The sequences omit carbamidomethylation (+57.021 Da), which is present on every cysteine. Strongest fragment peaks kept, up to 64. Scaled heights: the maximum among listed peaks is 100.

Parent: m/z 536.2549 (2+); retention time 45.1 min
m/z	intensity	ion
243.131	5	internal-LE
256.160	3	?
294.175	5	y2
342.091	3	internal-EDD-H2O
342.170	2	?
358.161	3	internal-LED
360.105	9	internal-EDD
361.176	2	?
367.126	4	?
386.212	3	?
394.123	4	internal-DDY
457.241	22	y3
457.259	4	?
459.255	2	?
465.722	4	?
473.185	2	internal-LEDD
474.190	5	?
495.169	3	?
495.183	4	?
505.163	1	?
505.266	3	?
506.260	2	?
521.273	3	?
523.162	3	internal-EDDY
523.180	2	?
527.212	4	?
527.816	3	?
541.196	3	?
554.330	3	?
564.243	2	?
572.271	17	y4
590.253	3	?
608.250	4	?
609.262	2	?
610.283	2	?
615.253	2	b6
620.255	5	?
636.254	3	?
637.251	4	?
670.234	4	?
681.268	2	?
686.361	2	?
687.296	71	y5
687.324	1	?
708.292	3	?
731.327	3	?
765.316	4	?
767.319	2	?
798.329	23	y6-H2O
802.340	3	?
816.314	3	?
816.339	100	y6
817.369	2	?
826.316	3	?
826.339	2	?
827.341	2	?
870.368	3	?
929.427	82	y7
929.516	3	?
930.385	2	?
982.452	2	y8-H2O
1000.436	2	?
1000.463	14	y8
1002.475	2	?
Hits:
- AALEDDYFK, very strong
Chemical formula: C49H70N10O17
Monoisotopic mass: 1070.4920 Da
Intensity explained: 73%
Cleavages seen: 7 of 8
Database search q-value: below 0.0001
Neutral mass: 1070.495 Da

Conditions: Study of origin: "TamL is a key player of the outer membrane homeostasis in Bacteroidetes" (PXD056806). Sampled organism(s): Flavobacterium johnsoniae. Sample conditions: medium: CYE medium. The peptides result from digestion with trypsin. The mass spectrometer used for acquisition was timsTOF Pro.